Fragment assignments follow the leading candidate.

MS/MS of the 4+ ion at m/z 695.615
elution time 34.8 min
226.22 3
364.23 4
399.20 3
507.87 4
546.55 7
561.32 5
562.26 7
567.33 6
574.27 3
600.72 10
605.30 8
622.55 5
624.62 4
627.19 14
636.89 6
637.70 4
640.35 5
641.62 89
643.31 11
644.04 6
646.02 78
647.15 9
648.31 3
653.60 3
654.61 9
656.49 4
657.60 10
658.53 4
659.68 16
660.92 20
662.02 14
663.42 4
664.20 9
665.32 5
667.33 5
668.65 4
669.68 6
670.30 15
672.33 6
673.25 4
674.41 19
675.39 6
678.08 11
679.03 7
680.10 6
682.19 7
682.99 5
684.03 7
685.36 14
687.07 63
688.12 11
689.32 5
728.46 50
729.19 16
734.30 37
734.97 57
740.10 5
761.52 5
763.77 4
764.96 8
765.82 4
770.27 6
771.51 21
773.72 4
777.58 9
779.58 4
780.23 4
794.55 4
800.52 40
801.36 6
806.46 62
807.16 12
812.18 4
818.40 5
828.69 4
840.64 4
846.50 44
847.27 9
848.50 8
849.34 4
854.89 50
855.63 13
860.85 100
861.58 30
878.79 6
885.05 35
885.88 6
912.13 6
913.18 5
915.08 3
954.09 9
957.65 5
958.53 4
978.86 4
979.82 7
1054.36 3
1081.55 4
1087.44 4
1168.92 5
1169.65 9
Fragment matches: y6 at 674.41, y9 at 957.65, y12^2+ at 657.60, b3 at 364.23, b9 at 1081.55, b22^3+ at 846.50, b5-18 at 562.26, y19^3+ or b12^2+ at 734.30, y21^3+ or b7-18 at 806.46, y22^3+ or y8 at 860.85, y6 isotope at 675.39, y9 isotope at 958.53
Top candidate: SLYSEPFKEC[Carbamidomethyl]PKVEKPSVQSSKPK, probability 0.99
Elemental formula: C124H199N31O39S
Backbone bonds with an ion: 6 of 23
From protein: Microtubule-associated protein 6 (Map6, Q7TSJ2)
Protein positions: 491-514
Organism: Mus musculus
Stretches of unproven order: S1-Y3, S4-E9, C10-K12, V13-K15, P16-V18, Q19-K22, P23-K24

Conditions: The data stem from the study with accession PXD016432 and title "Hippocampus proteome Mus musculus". The biological source of the sample is Mus musculus. For digestion, trypsin was used. Spectra were acquired by CID fragmentation; the instrument was Orbitrap Fusion ETD. The fragment scans are low resolution (about ±0.5 m/z).